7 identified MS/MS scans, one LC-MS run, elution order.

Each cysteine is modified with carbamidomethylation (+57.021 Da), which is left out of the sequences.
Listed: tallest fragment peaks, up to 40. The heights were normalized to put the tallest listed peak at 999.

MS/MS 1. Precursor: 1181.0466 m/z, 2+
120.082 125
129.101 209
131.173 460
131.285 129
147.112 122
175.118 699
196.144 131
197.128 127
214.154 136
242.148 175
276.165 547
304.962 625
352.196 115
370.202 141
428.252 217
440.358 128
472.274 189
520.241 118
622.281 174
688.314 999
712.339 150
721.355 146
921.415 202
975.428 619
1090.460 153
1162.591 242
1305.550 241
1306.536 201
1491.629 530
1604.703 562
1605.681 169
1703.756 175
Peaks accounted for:
| m/z | ion |
|---|---|
| 688.314 | y5 |
| 175.118 | y1 |
| 975.428 | y8 |
| 1604.703 | y13 |
| 1491.629 | y12 |
| 1305.550 | y11 |
| 1703.756 | y14 |
| 242.148 | b2 |
| 1090.460 | y9 |
| 370.202 | b3 |
| 214.154 | a2 |
| 352.196 | b3-H2O |
ID: QIQEGTVLWSQDGTEPQQCR picked at isotope +1, probability 0.99
Matched intensity: 51%; Protein: Protein transport protein Sec16A (Sec16a, E9QAT4); Species: Mus musculus; Order not shown by the fragments: Q1-I2, E4-T6, S10-Q11, G13-E15, P16-C19

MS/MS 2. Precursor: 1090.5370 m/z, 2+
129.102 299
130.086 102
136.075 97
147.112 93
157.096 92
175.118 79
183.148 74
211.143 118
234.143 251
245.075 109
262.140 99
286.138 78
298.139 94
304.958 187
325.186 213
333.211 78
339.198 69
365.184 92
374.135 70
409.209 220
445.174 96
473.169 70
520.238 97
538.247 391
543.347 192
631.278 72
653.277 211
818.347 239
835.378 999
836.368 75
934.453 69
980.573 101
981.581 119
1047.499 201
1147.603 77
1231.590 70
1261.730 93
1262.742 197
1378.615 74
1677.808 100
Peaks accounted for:
| m/z | ion |
|---|---|
| 129.102 | y1-H2O |
| 234.143 | y2 |
| 1262.742 | y13 isotope |
| 543.347 | y5 |
| 981.581 | y10 isotope |
| 130.086 | y1-NH3 |
| 980.573 | y10 |
| 445.174 | a4 |
| 147.112 | y1 |
| 1261.730 | y13 |
| 333.211 | y3 |
| 473.169 | b4 |
ID: MPDEPM[Oxidation]EAPALPAPTAPIVSK picked at isotope +2, probability 0.85
Matched intensity: 28%; Protein: Bromodomain-containing protein 3 (Brd3, Q8K2F0); Species: Mus musculus; Order not shown by the fragments: M1-E4, P5-A8, P9-L11, P12-A16, P17-I18

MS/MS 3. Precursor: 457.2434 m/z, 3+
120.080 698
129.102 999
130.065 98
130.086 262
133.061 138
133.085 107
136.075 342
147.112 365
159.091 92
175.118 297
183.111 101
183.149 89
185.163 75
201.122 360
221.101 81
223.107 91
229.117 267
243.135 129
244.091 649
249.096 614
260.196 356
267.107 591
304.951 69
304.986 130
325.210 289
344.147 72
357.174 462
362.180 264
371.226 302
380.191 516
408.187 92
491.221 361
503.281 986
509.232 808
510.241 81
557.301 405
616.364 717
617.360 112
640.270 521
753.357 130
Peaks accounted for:
| m/z | ion |
|---|---|
| 129.102 | y1-H2O |
| 503.281 | y4 |
| 509.232 | b4 |
| 616.364 | y5 |
| 244.091 | int(DQ) |
| 249.096 | b2-H2O |
| 267.107 | b2 |
| 640.270 | b5 |
| 380.191 | b3 |
| 357.174 | int(IDQ) |
| 147.112 | y1 |
| 491.221 | b4-H2O |
| 201.122 | int(ID-CO) |
| 260.196 | y2 |
| 371.226 | y3-NH3 |
| 229.117 | int(ID) |
| 362.180 | b3-H2O |
| 130.086 | y1-NH3 |
| 753.357 | b6 |
| 243.135 | y4-H2O++ |
ID: EHLEMLIDQLK picked at isotope +1, probability 0.99
Matched intensity: 74%; Protein: GRIP and coiled-coil domain-containing protein 2 (Gcc2, Q8CHG3); Species: Mus musculus; Order not shown by the fragments: E1-H2, D8-Q9

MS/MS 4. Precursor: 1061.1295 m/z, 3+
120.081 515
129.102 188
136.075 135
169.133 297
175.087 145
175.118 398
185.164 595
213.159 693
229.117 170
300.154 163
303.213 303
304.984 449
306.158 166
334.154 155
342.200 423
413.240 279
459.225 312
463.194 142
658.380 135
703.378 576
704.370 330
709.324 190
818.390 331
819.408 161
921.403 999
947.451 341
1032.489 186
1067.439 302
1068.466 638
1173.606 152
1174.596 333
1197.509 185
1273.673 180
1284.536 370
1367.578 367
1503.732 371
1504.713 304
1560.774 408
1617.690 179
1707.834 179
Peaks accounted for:
| m/z | ion |
|---|---|
| 921.403 | y8 |
| 1068.466 | y9 |
| 120.081 | imm F |
| 175.118 | y1 |
| 1284.536 | y11 |
| 1367.578 | b13 |
| 1067.439 | b10 |
| 709.324 | y6 |
| 1197.509 | y10 |
| 1617.690 | y14 |
| 136.075 | imm Y |
ID: KGSQMSTDTMVSNPVFDASEFPDNYEAGR picked at isotope +1, probability 0.90
Matched intensity: 34%; Protein: Ral GTPase-activating protein subunit beta (Ralgapb, Q8BQZ4); Species: Mus musculus; Order not shown by the fragments: K1-M10, V11-N13, P14-V15, F16-A18, P22-D23, N24-G28

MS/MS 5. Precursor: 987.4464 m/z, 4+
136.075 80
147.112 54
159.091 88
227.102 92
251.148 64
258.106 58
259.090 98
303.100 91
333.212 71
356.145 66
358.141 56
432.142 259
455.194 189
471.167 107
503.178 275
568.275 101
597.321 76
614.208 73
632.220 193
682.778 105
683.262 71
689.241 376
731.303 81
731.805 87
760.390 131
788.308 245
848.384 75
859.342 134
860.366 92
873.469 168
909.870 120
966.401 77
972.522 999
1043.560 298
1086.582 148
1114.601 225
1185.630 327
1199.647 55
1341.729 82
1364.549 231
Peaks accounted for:
| m/z | ion |
|---|---|
| 1364.549 | b11 |
| 455.194 | int(EPPM) |
| 873.469 | y7 |
| 1086.582 | y9 |
| 760.390 | y6 |
| 909.870 | b15++ |
| 471.167 | int(PEED) |
| 682.778 | b11++ |
| 568.275 | int(PPMEI) |
| 731.805 | b12++ isotope |
| 731.303 | b12++ |
| 136.075 | imm Y |
| 597.321 | y5 |
| 333.212 | y3 |
| 356.145 | int(PEE) |
| 251.148 | b2 |
| 358.141 | int(PME) |
| 147.112 | y1 |
ID: HLDEDHLTCNEPPMEIPEEDTENLNVIYTYSVK picked at isotope +2, probability 0.85
Matched intensity: 31%; Protein: Transmembrane 9 superfamily member (Tm9sf5, A2AFI6); Species: Mus musculus; Order not shown by the fragments: H1-L2, D3-E11, P13-E15, I16-L24, N25-V26, T29-Y30, S31-V32

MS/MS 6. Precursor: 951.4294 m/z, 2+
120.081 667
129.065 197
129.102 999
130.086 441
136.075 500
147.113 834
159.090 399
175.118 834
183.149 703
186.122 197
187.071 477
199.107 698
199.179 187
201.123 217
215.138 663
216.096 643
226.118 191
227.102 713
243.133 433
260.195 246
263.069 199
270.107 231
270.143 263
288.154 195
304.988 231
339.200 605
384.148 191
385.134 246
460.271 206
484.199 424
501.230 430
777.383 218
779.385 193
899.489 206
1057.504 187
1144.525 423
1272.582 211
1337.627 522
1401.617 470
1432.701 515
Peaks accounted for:
| m/z | ion |
|---|---|
| 129.102 | y1-H2O |
| 147.113 | y1 |
| 120.081 | imm F |
| 1337.627 | y12-CH4SO |
| 187.071 | b2 |
| 1401.617 | y12 |
| 130.086 | y1-NH3 |
| 501.230 | b5 |
| 484.199 | b5-NH3 |
| 1144.525 | y10 |
| 260.195 | y2 |
| 385.134 | b4-NH3 |
| 270.107 | b3-H2O |
| 1272.582 | y11 |
| 460.271 | y4 |
| 779.385 | y7 |
| 384.148 | b4-H2O |
| 1057.504 | y9 |
ID: N[Deamidated]ATNVEQSFMTM[Oxidation]AAEIK, probability 0.90; N[Deamidated]ATNVEQSFM[Oxidation]TMAAEIK, probability 0.05
The doubt is over which residue is modified.
Precursor mass error: -5.5 ppm; Matched intensity: 45%; Protein: Ras-related protein Rab-1A (Rab1a, P62821); Species: Mus musculus; Order not shown by the fragments: N1-A2, T3-V5, F9-M10, T11-A13, A14-E15

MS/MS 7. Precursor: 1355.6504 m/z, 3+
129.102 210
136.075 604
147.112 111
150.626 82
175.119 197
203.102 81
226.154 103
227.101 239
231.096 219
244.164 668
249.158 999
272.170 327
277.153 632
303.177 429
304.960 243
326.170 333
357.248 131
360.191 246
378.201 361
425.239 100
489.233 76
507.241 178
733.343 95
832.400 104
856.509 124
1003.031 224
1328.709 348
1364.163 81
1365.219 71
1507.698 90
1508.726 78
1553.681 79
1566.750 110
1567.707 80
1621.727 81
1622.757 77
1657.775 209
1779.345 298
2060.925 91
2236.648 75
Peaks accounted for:
| m/z | ion |
|---|---|
| 249.158 | a2 |
| 244.164 | y2 |
| 277.153 | b2 |
| 136.075 | imm Y |
| 378.201 | b3 |
| 326.170 | int(PEV) |
| 360.191 | b3-H2O |
| 227.101 | int(EP) |
| 231.096 | int(TE) |
| 129.102 | y1-H2O |
| 507.241 | b4 |
| 357.248 | y3 |
| 856.509 | y7 |
| 147.112 | y1 |
| 1566.750 | y26++ |
| 832.400 | b7 |
| 226.154 | y2-H2O |
| 425.239 | int(PEVV) |
| 733.343 | b6 |
| 203.102 | int(TE-CO) |
| 1364.163 | y23++ |
| 489.233 | b4-H2O |
ID: YITEPEVVFEEHEVNEDIRPMTAFESDKEIELPK picked at isotope +2, probability 0.90
Matched intensity: 65%; Protein: G-rich sequence factor 1 (Grsf1, Q8C5Q4); Species: Mus musculus; Order not shown by the fragments: Y1-I2, P5-E6, F9-E11, H12-D27, K28-E31

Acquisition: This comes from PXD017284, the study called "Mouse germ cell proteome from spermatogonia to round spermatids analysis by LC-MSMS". The sample was taken from Mus musculus. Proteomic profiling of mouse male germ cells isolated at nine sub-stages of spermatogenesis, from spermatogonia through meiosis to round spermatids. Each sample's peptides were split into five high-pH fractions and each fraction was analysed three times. Conditions of this sample: material: male germ cells; fraction: fraction 1. Proteolysis: trypsin. Tandem mass spectra were obtained on Q Exactive HF by means of HCD fragmentation.